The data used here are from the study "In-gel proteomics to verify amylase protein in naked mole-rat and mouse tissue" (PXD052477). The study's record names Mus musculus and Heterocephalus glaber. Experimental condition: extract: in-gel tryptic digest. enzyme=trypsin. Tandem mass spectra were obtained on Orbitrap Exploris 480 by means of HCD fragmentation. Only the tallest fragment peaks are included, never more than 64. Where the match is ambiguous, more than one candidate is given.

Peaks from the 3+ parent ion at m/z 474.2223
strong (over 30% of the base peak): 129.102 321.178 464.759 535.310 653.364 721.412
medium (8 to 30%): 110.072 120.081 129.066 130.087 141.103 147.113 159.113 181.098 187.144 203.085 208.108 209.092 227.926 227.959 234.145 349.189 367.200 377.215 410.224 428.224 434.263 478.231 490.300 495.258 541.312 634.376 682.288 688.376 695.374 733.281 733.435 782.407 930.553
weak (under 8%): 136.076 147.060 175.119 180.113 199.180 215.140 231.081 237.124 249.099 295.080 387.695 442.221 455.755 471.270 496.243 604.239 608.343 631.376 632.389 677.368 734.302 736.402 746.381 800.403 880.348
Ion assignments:
- y1 +K, 147.113
- y2 +S, 234.145
- y4 +GH, 428.224
- y5 +L, 541.312
- y6 +F, 688.376
- y8(2+) +C(+71.04)E, 496.243
- b5, 604.239
- b6 +E, 733.281
- b7 +F, 880.348
- y1-H2O, 129.102
- y1-NH3, 130.087
- y7-NH3, 800.403
- H immonium, 110.072
- F immonium, 120.081
Putative peptide: KGDEC(+71.04)EFLGHSK, good, 85%
Molecular formula: C60H93N17O21S
Calculated mass: 1419.6453 Da
Error: -0.1 ppm
Matched intensity: 20%
Bonds covered: 7 of 11
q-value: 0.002
Observed mass: 1419.645 Da